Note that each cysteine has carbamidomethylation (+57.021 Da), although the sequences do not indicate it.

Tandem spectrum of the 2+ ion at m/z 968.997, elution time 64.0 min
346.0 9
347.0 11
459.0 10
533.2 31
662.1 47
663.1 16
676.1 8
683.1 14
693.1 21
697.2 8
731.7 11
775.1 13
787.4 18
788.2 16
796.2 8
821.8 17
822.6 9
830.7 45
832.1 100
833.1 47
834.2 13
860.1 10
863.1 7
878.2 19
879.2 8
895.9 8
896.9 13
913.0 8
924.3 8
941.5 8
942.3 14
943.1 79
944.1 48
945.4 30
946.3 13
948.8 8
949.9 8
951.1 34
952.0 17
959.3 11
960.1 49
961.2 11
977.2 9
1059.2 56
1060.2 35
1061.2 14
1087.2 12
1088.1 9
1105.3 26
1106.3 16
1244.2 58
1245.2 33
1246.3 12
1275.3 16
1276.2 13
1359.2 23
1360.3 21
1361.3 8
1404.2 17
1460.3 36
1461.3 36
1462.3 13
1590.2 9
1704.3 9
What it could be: {"LYSITDGQVQGLEGELSK": "secure, 99%"}
Calculated mass: 1935.9789 Da
Explained intensity: 66%
Backbone bonds with an ion: 13 of 17
Precursor neutral mass: 1935.979 Da
Residues the ladder does not order: L1-Y2, G7-Q8, L16-K18
Assignments:
mz,ion
347.0,y_3
533.2,y_5
662.1,y_6
775.1,y_7
832.1,y_8
960.1,y_9
1059.2,y_10
1244.2,y_12
1359.2,y_13
1460.3,y_14
787.4,y_15++
830.7,y_16++
693.1,b_6
878.2,b_8
977.2,b_9
1105.3,b_10
1275.3,b_12
1404.2,b_13
1461.3,b_14
346.0,b_3-H2O
860.1,b_8-H2O
1087.2,b_10-H2O
459.0,b_4-H2O or y_4-NH3
663.1,y_6 isotope
833.1,y_8 isotope
879.2,b_8 isotope
961.2,y_9 isotope
1060.2,y_10 isotope
1088.1,b_10-H2O isotope
1106.3,b_10 isotope
1245.2,y_12 isotope
1276.2,b_12 isotope
1360.3,y_13 isotope
1462.3,b_14 isotope

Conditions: Protein cleavage by trypsin. MS/MS fragmentation: CID. Expect fragment mass errors of up to 0.5 m/z.